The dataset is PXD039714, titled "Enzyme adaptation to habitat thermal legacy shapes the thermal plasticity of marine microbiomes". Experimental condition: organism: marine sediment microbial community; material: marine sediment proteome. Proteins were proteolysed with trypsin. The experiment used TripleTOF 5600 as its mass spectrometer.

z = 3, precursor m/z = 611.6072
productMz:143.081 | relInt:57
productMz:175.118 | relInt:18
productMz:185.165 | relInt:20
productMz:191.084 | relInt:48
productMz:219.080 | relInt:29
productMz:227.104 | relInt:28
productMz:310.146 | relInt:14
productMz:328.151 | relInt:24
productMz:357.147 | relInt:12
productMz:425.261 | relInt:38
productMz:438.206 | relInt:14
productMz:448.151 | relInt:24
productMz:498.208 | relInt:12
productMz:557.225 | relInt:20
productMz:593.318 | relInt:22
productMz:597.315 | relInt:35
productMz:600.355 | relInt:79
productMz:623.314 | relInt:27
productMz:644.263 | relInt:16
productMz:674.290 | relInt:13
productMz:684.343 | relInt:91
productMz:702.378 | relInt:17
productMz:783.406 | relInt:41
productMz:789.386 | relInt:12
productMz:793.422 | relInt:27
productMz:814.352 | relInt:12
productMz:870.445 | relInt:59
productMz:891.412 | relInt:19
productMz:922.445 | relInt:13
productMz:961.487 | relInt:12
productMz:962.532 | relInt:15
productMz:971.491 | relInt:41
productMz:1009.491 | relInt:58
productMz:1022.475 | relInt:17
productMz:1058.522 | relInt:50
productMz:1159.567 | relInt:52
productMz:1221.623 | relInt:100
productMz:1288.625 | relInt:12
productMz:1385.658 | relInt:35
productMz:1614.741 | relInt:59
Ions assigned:
175.118: y1
425.261: y3
597.315: y5
684.343: y6
783.406: y7
870.445: y8
971.491: y9
1058.522: y10
1159.567: y11
1288.625: y12
1385.658: y13
1614.741: y16
219.080: b2
448.151: b5
191.084: a2
227.104: PE internal
328.151: PET internal
Shortlist:
* SMGGDPETSTSVSGDLHR (confidence 0.99)
Mods: none
Elemental formula: C72H117N23O31S
Monoisotopic mass: 1831.8007 Da
Precursor mass error: -0.5 ppm
Share of listed intensity explained: 53%
Precursor neutral mass: 1831.800 Da
Order not shown by the fragments: S1-M2, G3-D5, G14-D15, L16-H17